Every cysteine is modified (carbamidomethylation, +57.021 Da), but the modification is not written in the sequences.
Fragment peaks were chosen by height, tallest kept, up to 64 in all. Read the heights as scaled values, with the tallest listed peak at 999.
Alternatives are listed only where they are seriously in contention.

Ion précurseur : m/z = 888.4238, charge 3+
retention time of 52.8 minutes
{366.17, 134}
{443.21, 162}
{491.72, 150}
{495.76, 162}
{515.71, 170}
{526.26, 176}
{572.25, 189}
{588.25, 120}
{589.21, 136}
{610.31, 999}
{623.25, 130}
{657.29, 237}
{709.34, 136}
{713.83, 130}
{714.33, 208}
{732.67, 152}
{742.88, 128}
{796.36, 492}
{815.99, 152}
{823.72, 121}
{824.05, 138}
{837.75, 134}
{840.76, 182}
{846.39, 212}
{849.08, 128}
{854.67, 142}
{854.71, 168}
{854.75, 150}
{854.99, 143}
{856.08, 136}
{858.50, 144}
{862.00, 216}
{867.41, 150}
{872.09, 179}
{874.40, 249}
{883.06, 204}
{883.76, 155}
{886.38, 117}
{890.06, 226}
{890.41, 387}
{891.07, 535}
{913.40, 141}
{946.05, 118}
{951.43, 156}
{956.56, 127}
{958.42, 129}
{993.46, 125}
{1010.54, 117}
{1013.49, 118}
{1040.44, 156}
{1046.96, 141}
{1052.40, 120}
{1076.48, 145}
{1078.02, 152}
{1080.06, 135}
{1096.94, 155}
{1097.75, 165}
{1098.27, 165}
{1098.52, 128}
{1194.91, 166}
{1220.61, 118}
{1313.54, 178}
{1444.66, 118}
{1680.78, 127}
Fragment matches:
* 858.50 = y8
* 610.31 = y11++ +PS(ph)P
* 1444.66 = b14
Sequences that fit:
1. EPTSVSENEGISTIPS(ph)PVTSPVLSR (low, 40%)
2. EPTSVSENEGISTIPSPVTS(ph)PVLSR (very low, 15%)
These differ only in where the modification sits.

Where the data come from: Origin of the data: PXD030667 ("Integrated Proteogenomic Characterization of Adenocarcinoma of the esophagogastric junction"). Material from Homo sapiens was analysed. For digestion, trypsin was used. Which instrument? autoflex.